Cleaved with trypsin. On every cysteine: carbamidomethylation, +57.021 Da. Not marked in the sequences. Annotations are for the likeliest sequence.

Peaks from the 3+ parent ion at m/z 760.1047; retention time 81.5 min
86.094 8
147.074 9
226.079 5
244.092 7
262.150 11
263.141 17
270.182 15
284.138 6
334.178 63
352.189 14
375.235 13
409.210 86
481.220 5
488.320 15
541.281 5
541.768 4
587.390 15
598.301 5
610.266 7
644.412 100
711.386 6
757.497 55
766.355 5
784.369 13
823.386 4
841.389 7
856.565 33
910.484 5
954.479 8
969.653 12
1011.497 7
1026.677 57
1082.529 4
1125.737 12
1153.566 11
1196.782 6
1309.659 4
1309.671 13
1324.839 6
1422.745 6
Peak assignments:
  262.150 y2 +SR
  375.235 y3 +L
  488.320 y4 +L
  587.390 y5 +V
  644.412 y6 +G
  757.497 y7 +L
  856.565 y8 +V
  969.653 y9 +L
  1026.677 y10 +G
  1125.737 y11 +V
  1196.782 y12 +A
  1324.839 y14 +GA
  244.092 b2 +EN
  784.369 b7
  841.389 b8 +G
  954.479 b9 +I
  1011.497 b10 +G
  1082.529 b11 +A
  1153.566 b12 +A
  1309.659 b14 +VG
  1422.745 b15 +L
  226.079 b2-H2O
  610.266 b5-H2O
  766.355 b7-H2O
  823.386 b8-H2O
  270.182 internal VGI
  284.138 internal PW
  541.281 internal PWTGV
  598.301 internal PWTGVG
  86.094 immonium L/I
Matches:
1. ENPWTGVGIGAAVGLVLGVLLSR (99%)
Mods: none; Error: +3.4 ppm; Share of listed intensity explained: 68%; Bonds covered: 16 of 22